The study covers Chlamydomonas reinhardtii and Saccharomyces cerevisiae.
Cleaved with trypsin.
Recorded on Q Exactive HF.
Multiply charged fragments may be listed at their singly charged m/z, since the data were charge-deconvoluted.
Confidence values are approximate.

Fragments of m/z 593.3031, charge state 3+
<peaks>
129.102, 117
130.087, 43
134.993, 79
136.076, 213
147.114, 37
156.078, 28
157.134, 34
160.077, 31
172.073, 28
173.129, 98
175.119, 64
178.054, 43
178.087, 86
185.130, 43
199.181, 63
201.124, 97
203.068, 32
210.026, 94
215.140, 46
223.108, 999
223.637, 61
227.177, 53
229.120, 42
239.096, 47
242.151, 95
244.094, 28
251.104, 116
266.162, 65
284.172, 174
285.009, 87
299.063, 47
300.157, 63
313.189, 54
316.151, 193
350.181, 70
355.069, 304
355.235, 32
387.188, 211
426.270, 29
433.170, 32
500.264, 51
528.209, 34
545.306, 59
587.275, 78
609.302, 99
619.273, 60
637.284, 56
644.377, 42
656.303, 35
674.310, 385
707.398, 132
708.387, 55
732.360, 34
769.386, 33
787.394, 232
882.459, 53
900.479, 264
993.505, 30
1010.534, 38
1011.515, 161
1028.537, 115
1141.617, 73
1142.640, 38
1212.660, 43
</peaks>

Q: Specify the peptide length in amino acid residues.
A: Length: 16 residues.

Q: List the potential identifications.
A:
1. SYSDLAIQLISSTDHK	99%

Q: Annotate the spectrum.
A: 147.11 y1 | 284.17 y2 | 587.28 y5 | 674.31 y6 | 787.39 y7 | 900.48 y8 | 1028.54 y9 | 1141.62 y10 | 1212.66 y11 | 251.10 b2 | 637.28 b6 | 129.10 y1-H2O | 130.09 y1-NH3 | 266.16 y2-H2O | 656.30 y6-H2O | 769.39 y7-H2O | 1010.53 y9-H2O | 1011.52 y9-NH3 | 619.27 b6-H2O | 732.36 b7-H2O | 223.11 a2 | 157.13 int. LA-CO | 173.13 int. IS-CO | 185.13 int. LA | 199.18 int. LI-CO | 201.12 int. IS | 203.07 int. SD | 227.18 int. LI | 229.12 int. DL | 242.15 int. IQ | 300.16 int. DLA | 313.19 int. AIQ | 316.15 int. SDL | 355.24 int. IQL | 387.19 int. SDLA | 426.27 int. LAIQ | 136.08 imm Y

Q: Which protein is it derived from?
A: ER-retained PMA1-suppressing protein 1 (EPS1, P40557, Saccharomyces cerevisiae), residues 467 to 482.

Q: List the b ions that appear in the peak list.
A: b2 and b6.

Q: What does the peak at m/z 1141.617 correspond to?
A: The peak at m/z 1141.617 is the ion y10, which here means the last 10 residues (IQLISSTDHK), charge 1+.

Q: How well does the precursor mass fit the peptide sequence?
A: The expected m/z is 593.3037, making the error -1.1 ppm.